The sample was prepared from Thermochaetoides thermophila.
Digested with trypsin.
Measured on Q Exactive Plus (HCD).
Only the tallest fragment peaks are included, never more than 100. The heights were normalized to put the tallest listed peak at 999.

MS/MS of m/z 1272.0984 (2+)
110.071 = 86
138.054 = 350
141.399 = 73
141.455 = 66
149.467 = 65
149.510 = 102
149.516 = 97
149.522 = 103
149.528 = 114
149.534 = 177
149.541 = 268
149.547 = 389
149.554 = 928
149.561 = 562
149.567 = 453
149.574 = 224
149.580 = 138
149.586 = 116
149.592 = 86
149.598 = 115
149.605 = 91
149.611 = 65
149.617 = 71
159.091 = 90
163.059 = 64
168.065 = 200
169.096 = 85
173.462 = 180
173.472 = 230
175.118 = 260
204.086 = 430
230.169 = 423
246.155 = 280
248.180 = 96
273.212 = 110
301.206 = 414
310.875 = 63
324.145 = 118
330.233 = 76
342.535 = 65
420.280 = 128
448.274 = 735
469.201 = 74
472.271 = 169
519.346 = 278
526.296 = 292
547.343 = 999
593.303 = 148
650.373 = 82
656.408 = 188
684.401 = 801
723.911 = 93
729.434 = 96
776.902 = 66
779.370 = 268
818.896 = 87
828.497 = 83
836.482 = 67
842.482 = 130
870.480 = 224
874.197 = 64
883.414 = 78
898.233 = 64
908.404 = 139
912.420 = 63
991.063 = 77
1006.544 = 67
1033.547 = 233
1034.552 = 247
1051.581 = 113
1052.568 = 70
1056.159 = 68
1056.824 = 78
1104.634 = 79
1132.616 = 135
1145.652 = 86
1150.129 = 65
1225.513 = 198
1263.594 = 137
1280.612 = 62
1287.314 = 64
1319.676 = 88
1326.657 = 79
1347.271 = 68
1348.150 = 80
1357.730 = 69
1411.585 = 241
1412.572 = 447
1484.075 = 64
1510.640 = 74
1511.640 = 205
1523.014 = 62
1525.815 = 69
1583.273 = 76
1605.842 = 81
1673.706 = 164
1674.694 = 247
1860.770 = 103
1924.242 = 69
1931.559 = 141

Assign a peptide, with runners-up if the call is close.
1. (+229.16)-AFVHWYVGEGMEEGEFAEAR - 99%

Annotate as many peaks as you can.
y1 175.118, y2 246.155, y5 593.303, y7 779.370, y8 908.404, y11 1225.513, y13 1411.585, y14 1510.640, y15 1673.706, b1 301.206, b2 448.274, b3 547.343, b4 684.401, b5 870.480, b6 1033.547, b7 1132.616, a1 273.212, a2 420.280, a3 519.346, a4 656.408, a5 842.482, H immonium 110.071, W immonium 159.091, intact tag 230.169, b6 isotope 1034.552